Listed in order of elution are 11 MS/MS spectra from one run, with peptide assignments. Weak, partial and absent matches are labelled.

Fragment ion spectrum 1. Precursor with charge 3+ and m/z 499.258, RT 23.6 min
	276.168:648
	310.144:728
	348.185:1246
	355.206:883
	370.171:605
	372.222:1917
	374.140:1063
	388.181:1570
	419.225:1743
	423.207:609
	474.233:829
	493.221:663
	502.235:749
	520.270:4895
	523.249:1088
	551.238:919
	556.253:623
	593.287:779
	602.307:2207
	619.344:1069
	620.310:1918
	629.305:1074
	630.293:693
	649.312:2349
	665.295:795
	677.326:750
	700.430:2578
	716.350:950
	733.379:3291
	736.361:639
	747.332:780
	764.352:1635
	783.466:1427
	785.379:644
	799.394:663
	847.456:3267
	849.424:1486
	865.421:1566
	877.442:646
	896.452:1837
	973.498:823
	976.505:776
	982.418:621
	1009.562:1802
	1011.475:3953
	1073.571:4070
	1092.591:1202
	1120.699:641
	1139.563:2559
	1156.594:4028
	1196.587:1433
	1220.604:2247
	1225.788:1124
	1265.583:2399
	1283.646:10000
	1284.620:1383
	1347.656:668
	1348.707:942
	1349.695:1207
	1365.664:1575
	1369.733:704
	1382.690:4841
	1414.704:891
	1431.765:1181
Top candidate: no peptide assigned
Precursor neutral mass: 1494.752 Da

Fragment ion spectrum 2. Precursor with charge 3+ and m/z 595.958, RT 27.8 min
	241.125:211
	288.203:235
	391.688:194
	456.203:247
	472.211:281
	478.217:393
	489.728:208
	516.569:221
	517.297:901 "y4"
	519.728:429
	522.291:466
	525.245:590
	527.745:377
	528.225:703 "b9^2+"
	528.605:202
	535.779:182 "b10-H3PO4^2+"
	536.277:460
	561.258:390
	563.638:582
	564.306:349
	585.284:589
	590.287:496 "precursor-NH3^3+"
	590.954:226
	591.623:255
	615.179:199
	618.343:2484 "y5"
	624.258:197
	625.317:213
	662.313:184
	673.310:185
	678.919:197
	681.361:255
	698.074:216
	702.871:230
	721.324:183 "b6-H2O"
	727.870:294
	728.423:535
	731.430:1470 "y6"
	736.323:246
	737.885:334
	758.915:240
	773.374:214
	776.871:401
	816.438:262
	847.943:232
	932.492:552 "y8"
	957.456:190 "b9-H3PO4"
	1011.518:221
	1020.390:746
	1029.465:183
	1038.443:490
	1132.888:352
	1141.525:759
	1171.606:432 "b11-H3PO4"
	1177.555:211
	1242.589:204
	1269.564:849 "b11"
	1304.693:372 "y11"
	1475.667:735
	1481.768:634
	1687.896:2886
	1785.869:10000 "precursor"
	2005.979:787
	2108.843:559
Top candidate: S[Phospho]KSVKEDSNLTLQEK (0.50); SKS[Phospho]VKEDSNLTLQEK (0.30); anything else (0.20)
The peaks do not settle the modification site.
Precursor neutral mass: 1784.852 Da

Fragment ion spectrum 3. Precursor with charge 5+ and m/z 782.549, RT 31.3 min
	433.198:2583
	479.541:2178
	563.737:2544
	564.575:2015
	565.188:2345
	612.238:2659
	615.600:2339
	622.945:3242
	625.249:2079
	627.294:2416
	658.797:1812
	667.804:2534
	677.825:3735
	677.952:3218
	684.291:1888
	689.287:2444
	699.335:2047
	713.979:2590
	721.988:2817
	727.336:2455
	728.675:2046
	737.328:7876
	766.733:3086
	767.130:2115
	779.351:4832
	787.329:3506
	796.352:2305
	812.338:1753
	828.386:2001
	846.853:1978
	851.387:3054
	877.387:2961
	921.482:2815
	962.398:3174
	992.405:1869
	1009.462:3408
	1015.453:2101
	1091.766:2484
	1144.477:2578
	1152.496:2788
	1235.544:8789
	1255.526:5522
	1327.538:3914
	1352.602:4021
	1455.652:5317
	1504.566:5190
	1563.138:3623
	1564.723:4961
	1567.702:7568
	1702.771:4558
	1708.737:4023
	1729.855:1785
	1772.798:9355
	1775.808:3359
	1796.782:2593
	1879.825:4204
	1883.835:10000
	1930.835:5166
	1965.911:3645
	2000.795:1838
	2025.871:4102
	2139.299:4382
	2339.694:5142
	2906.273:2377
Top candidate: unassigned
Precursor neutral mass: 3907.709 Da

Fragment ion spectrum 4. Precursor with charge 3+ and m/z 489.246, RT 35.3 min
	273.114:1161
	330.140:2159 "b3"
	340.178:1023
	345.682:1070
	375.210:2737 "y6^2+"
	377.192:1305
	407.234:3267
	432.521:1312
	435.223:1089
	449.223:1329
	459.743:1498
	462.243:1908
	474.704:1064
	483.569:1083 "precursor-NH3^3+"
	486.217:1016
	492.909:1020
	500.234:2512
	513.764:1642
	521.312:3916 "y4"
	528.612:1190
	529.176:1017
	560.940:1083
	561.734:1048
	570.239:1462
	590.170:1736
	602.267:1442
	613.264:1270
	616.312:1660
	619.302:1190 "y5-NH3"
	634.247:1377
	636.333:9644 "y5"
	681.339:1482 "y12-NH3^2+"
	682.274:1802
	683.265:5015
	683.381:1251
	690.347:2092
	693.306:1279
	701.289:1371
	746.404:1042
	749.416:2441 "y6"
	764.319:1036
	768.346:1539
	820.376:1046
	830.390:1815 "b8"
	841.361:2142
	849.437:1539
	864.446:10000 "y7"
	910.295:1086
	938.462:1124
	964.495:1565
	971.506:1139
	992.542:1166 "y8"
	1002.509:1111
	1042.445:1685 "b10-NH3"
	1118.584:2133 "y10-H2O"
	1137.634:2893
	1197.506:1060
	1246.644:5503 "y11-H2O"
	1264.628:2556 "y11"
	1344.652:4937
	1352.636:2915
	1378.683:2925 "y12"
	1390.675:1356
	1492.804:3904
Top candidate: SNQGSKDLN[Deamidated]NFIK (0.95)
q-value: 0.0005
Source protein: Sciellin (SCEL, O95171)
Residues: 403-415
Precursor neutral mass: 1464.716 Da

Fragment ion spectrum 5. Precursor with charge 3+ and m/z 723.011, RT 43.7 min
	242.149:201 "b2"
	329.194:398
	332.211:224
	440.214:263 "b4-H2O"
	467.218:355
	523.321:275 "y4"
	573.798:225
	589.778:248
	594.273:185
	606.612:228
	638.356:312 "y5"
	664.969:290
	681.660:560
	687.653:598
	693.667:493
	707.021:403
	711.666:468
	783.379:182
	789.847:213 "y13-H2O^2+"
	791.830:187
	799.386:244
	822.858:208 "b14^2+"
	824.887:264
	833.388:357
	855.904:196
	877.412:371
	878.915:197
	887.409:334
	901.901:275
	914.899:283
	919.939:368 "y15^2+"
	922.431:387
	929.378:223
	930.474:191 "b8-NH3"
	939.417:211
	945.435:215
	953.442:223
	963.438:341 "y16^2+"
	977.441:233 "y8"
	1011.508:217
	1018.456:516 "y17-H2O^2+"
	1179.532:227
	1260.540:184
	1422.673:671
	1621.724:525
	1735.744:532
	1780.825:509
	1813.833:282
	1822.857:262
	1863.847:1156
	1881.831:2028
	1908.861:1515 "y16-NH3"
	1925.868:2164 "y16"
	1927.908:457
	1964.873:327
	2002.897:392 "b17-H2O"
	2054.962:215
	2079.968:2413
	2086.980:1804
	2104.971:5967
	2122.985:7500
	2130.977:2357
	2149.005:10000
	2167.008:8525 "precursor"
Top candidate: LQSELKTM[Oxidation]QDSVEDFKTK with an aluminium ion in place of three protons (+23.958 Da); the site is not settled (0.40); anything else (0.60)
Precursor neutral mass: 2166.011 Da

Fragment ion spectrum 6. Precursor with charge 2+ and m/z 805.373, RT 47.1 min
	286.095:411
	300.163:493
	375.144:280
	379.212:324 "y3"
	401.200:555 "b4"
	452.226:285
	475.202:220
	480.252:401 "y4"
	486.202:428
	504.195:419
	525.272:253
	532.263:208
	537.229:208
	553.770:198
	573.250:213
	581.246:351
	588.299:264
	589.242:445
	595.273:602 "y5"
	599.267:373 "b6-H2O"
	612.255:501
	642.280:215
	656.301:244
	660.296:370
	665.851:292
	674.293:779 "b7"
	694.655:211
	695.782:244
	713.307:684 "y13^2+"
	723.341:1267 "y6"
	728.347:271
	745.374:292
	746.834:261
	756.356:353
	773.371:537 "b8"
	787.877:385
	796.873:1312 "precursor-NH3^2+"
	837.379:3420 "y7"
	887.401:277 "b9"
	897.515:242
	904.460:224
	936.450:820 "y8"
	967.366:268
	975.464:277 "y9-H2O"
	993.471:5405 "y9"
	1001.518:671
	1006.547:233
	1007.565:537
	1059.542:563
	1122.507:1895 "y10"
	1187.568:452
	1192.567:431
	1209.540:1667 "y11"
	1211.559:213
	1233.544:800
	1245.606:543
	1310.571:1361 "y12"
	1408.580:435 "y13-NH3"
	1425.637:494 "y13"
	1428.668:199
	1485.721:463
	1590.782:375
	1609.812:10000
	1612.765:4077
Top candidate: ALDTSEGVNQDTFGR (0.99)
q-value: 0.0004
Source protein: Collagen alpha-3(VI) chain (COL6A3, P12111)
Residues: 2406-2420
Precursor neutral mass: 1608.731 Da

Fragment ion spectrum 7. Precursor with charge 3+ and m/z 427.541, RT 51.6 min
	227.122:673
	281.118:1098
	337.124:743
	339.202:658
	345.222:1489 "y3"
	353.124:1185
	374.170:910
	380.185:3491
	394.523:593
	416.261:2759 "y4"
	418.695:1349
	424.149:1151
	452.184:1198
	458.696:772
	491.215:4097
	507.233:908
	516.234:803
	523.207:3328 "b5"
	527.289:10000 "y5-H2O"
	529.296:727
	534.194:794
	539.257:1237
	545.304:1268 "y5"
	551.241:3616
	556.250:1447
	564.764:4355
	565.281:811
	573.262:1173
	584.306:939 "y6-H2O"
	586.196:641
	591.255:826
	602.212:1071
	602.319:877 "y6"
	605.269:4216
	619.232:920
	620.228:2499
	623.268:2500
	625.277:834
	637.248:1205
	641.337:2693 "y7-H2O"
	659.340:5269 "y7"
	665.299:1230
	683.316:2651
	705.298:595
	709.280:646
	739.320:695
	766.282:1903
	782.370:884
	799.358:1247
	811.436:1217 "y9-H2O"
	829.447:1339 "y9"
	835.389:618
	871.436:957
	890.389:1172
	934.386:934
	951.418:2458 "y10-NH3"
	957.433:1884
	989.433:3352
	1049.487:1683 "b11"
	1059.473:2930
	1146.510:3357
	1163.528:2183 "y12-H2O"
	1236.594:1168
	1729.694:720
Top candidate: VNVDAVGGEALGR and an aluminium ion in place of three protons (+23.958 Da), position not fixed by the fragments (0.90)
Source protein: Hemoglobin subunit delta (HBD, P02042)
Residues: 19-31
Precursor neutral mass: 1279.601 Da

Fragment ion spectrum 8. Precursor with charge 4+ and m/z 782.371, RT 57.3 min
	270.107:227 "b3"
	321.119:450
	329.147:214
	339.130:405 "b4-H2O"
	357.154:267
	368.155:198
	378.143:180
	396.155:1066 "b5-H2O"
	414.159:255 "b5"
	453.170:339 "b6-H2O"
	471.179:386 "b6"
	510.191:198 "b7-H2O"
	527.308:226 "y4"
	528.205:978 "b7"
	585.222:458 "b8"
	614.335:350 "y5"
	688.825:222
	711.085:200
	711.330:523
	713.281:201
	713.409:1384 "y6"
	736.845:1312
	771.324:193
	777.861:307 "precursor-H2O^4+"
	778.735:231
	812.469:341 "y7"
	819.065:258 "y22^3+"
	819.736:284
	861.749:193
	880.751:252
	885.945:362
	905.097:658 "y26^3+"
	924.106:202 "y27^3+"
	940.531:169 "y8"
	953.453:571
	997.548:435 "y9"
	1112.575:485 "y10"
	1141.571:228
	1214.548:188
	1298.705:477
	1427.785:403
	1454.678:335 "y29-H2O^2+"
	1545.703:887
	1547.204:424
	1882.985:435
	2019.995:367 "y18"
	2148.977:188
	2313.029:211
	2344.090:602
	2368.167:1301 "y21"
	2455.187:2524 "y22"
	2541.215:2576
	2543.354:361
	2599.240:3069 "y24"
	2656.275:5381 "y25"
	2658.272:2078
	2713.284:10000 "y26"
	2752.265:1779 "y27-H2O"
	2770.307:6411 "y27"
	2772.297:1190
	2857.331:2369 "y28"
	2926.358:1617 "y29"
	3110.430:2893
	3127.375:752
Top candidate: EAS[Dehydrated]SGGGGSSSNFHINVEESVDGQVVSSHKR (0.30); EASS[Dehydrated]GGGGSSSNFHINVEESVDGQVVSSHKR (0.30); E[Dehydrated]ASSGGGGSSSNFHINVEESVDGQVVSSHKR (0.25)
The peaks do not settle the modification site.
Source protein: Keratin, type I cytoskeletal 15 (KRT15, P19012)
Residues: 424-454
Precursor neutral mass: 3125.455 Da

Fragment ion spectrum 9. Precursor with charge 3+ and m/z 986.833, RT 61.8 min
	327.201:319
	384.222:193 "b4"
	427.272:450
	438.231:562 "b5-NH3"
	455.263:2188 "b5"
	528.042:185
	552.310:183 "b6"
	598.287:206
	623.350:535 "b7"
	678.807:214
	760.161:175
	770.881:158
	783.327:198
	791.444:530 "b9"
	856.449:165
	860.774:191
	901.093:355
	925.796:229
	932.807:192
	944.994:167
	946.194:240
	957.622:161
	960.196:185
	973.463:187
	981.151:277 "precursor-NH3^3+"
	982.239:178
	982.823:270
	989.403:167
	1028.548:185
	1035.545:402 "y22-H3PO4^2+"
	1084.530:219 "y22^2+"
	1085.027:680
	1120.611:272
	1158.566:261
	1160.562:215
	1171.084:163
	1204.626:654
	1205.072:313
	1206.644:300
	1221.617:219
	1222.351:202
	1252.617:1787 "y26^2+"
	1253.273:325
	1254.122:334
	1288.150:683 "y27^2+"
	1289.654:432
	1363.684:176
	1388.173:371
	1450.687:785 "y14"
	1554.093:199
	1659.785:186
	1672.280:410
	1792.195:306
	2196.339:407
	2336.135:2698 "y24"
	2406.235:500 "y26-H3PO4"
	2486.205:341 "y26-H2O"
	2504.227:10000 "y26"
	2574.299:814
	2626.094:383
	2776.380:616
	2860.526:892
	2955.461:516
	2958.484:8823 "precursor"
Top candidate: ALAQAPAPAPGPAQGPLPM[Oxidation]KS[Phospho]PAPGNVAASK (0.25); ALAQAPAPAPGPAQGPLPM[Oxidation]KSPAPGNVAAS[Phospho]K (0.15); ALAQAPAPAPGPAQGPLPMKSPAP[Oxidation]GNVAAS[Phospho]K (0.10); anything else (0.50)
The peaks do not settle the modification site.
Precursor neutral mass: 2957.477 Da

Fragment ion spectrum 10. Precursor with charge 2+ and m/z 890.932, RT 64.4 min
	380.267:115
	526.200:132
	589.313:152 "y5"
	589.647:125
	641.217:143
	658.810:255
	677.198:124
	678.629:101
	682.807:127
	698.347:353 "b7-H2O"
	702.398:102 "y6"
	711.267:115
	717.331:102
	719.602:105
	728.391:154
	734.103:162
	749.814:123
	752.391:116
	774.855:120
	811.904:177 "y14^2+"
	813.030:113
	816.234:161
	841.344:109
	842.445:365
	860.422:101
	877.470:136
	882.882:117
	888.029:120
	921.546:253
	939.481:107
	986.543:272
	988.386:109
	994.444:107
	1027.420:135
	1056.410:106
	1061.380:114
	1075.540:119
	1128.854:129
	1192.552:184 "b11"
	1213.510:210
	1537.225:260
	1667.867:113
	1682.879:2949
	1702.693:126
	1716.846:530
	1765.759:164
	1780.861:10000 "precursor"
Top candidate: SASVNKEPVS[Phospho]LPGIM[Oxidation]R (0.20); S[Phospho]ASVNKEPVSLP[Oxidation]GIMR (0.15); SAS[Phospho]VNKEPVSLPGIM[Oxidation]R (0.10); S[Phospho]ASVNKEPVSLPGIM[Oxidation]R (0.05); anything else (0.50)
The peaks do not settle the modification site.
Precursor neutral mass: 1779.849 Da

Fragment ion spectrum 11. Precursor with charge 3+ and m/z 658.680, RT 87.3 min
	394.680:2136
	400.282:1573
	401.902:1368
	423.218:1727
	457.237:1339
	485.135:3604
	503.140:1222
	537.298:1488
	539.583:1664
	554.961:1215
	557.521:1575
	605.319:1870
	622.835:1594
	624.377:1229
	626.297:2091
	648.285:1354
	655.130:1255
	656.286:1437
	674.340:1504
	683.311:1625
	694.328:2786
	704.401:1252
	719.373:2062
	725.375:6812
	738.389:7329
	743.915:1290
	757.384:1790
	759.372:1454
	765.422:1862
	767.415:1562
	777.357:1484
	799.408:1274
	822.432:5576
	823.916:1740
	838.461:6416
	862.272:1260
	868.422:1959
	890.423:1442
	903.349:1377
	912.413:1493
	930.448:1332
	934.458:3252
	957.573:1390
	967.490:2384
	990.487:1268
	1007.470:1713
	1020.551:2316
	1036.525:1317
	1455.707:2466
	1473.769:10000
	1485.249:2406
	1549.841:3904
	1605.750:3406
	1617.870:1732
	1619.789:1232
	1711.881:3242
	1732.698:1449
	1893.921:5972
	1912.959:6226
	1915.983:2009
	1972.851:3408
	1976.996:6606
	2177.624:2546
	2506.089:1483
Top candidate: no peptide assigned
Precursor neutral mass: 1973.018 Da

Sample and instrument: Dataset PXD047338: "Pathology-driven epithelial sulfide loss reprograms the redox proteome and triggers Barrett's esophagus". Species of origin: Homo sapiens. Protease: trypsin. The experiment used timsTOF Pro 2 as its mass spectrometer.